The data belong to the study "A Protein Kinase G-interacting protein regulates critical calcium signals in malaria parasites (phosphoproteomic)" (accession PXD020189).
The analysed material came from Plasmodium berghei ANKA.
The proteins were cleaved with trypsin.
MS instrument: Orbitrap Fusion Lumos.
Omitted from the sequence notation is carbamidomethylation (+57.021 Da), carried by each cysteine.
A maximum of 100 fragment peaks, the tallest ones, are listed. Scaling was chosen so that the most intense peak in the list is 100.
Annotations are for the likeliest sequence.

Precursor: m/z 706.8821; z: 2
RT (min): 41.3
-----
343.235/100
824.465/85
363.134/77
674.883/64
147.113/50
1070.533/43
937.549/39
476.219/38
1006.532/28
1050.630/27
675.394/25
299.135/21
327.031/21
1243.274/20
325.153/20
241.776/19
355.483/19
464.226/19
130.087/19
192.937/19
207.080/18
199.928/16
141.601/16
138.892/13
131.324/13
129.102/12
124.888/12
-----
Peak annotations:
* 129.102 = y1-H2O
* 130.087 = y1-NH3
* 147.113 = y1
* 207.080 = a2
* 299.135 = b3-CH4SO
* 343.235 = y3
* 363.134 = b3
* 476.219 = b4
* 674.883 = precursor-CH4SO++
* 824.465 = y8
* 937.549 = y9
* 1006.532 = b10-CH4SO
* 1050.630 = y10
* 1070.533 = b10
Possible identities:
* M[Oxidation]SQLLGHTSVPVK [probable]
Mods: oxidation on M1
Calculated mass: 1411.7493 Da
Precursor mass error: +0.2 ppm
Share of listed intensity explained: 73%
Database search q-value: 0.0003
Species: Plasmodium berghei
Order taken from the database: M1-Q3, G6-V10, P11-V12